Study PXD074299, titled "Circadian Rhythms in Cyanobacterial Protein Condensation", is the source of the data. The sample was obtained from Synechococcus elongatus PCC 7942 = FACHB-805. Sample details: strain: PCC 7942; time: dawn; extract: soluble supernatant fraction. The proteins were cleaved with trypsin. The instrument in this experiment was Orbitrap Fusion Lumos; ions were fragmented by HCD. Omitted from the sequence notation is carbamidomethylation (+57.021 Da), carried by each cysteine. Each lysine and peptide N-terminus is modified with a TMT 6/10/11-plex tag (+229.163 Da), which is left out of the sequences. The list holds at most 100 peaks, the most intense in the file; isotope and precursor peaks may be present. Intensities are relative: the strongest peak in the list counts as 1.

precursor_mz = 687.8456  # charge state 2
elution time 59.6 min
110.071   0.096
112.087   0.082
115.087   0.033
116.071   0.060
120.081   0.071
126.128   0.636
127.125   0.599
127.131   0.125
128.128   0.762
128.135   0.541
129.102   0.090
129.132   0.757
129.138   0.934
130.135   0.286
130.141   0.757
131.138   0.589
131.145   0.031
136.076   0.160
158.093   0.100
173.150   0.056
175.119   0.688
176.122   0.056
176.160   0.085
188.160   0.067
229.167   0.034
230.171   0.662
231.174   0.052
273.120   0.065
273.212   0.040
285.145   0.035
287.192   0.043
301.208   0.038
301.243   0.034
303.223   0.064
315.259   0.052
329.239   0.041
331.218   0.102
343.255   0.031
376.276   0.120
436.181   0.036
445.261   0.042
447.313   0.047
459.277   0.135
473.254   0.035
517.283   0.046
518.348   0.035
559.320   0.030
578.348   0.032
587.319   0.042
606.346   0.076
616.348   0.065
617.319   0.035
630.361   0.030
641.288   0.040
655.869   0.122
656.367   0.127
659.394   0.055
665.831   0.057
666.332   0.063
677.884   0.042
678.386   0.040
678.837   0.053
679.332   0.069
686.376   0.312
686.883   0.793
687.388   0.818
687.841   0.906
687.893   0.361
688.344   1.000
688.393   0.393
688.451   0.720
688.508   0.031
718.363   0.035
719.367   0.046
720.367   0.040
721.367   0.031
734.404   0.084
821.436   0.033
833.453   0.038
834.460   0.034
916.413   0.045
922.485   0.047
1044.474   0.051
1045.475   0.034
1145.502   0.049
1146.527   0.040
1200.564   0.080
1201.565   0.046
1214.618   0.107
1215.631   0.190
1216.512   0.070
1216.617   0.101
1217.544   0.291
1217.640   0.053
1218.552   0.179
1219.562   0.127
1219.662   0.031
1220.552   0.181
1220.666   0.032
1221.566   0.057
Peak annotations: 175.119 = y1 +R, 641.288 = y5, 916.413 = y7 +FQ, 1044.474 = y8 +Q, 331.218 = b1 +T, 459.277 = b2 +Q, 606.346 = b3 +F, 734.404 = b4 +Q, 821.436 = b5 +S, 922.485 = b6 +T, 1200.564 = b8 +YD, 158.093 = y1-NH3, 273.120 = y2-NH3, 436.181 = y3-NH3, 303.223 = a1, 578.348 = a3, 678.837 = p-H2O(2+), 679.332 = p-NH3(2+), 687.841 = p(2+), 112.087 = Imm-R-NH3, 120.081 = Imm-F, 136.076 = Imm-Y, 230.171 = intact tag, 126.128 = tag reporter, 127.125 = tag reporter, 127.131 = tag reporter, 128.128 = tag reporter, 128.135 = tag reporter, 129.132 = tag reporter, 129.138 = tag reporter, 130.135 = tag reporter, 130.141 = tag reporter, 131.138 = tag reporter, 131.145 = tag reporter, 176.122 = y1 M+1, 231.174 = intact tag M+1, 688.344 = p(2+) M+1, 1045.475 = y8 M+1, 1201.565 = b8 M+1
ID: TQFQSTYDR
Assignment confidence: confident
Modified residues: only the fixed ones
Calculated monoisotopic mass: 1373.6778 Da
Mass error: -0.9 ppm
Matched intensity: 61%
From protein: Phosphoglucomutase (Synpcc7942_1268, Q31NS1)